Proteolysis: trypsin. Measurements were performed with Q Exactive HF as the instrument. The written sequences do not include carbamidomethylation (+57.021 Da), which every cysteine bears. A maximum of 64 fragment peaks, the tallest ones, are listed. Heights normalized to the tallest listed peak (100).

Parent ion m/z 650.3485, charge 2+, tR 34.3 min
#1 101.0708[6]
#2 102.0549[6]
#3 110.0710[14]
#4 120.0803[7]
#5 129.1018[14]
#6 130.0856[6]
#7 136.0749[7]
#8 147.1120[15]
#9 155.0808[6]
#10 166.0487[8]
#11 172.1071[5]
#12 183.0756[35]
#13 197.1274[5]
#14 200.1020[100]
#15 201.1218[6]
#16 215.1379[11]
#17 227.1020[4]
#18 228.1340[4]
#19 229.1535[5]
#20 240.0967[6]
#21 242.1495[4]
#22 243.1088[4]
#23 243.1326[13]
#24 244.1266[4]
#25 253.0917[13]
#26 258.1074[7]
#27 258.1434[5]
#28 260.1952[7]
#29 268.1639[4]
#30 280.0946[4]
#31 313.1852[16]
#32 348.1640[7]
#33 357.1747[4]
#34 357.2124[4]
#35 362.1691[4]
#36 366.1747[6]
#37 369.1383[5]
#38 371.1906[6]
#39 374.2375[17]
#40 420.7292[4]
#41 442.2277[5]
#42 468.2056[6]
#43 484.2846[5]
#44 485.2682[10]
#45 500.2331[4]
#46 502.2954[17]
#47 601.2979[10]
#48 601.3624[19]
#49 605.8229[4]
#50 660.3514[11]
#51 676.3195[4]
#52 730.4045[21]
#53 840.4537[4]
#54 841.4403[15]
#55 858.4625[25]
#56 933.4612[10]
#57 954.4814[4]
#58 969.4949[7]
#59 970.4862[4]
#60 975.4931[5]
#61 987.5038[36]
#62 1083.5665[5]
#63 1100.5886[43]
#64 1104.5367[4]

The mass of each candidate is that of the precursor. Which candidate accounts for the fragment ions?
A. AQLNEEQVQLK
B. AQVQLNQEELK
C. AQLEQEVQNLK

(C)
Matched ions (b and y): 6 for A, 4 for B and 12 for C.

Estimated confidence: 0.99
Peaks accounted for: [(147.11, "y1"), (260.20, "y2"), (374.24, "y3"), (502.30, "y4"), (601.36, "y5"), (730.40, "y6"), (858.46, "y7"), (987.50, "y8"), (1100.59, "y9"), (200.10, "b2"), (313.19, "b3"), (442.23, "b4"), (129.10, "y1-18"), (130.09, "y1-17"), (357.21, "y3-17"), (484.28, "y4-18"), (485.27, "y4-17"), (840.45, "y7-18"), (841.44, "y7-17"), (420.73, "y7-18(2+)"), (969.49, "y8-18"), (970.49, "y8-17"), (1083.57, "y9-17"), (605.82, "y10-18(2+)"), (183.08, "b2-17"), (172.11, "a2"), (215.14, "LE-28 internal"), (228.13, "VQ internal"), (240.10, "EQ-18 internal"), (242.15, "QL internal"), (243.11, "QN internal"), (243.13, "LE internal"), (258.11, "EQ internal"), (357.17, "QEV internal"), (371.19, "QLE internal"), (500.23, "LEQE internal"), (101.07, "Imm-Q"), (102.05, "Imm-E")]